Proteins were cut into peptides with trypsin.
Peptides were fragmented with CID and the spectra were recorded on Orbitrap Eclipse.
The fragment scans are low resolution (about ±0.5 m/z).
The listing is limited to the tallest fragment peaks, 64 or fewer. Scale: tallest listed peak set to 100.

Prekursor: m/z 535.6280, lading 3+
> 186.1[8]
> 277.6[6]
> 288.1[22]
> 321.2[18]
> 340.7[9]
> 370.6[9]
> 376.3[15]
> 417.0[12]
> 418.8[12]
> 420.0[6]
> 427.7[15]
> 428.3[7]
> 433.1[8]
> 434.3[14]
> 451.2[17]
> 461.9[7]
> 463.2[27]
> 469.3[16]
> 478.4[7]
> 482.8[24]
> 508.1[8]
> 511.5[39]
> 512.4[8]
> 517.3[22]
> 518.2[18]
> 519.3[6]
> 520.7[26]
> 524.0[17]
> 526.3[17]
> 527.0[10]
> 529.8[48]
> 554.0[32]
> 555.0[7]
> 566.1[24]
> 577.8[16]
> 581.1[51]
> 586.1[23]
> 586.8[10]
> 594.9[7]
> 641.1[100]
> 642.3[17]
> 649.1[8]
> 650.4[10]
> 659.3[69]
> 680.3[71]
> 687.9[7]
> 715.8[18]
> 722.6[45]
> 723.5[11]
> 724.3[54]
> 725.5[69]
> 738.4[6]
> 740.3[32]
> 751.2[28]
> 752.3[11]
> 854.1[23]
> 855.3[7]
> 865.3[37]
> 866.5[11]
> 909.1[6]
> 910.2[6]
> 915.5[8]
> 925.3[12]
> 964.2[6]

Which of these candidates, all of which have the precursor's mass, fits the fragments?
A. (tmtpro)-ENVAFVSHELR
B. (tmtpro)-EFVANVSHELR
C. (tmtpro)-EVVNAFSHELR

Result: B, (tmtpro)-EFVANVSHELR. Ion types: b and y; matched: 16 for A, 23 for B and 12 for C.

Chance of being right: 0.99
Assignments:
* 277.6 = y4(2+)
* 288.1 = y2
* 321.2 = y5(2+)
* 370.6 = y6(2+)
* 417.0 = y3
* 427.7 = y7(2+)
* 433.1 = b5(2+)
* 463.2 = y8(2+)
* 482.8 = b6(2+)
* 517.3 = b7-H2O(2+)
* 526.3 = b7(2+)
* 529.8 = precursor-H2O(3+)
* 554.0 = y4
* 555.0 = y4 isotope
* 581.1 = b2
* 594.9 = b8(2+)
* 641.1 = y5
* 642.3 = y5 isotope
* 650.4 = b9-H2O(2+)
* 659.3 = b9(2+)
* 680.3 = b3
* 715.8 = b10(2+)
* 740.3 = y6
* 751.2 = b4
* 752.3 = b4 isotope
* 854.1 = y7
* 865.3 = b5
* 866.5 = b5 isotope
* 925.3 = y8
* 964.2 = b6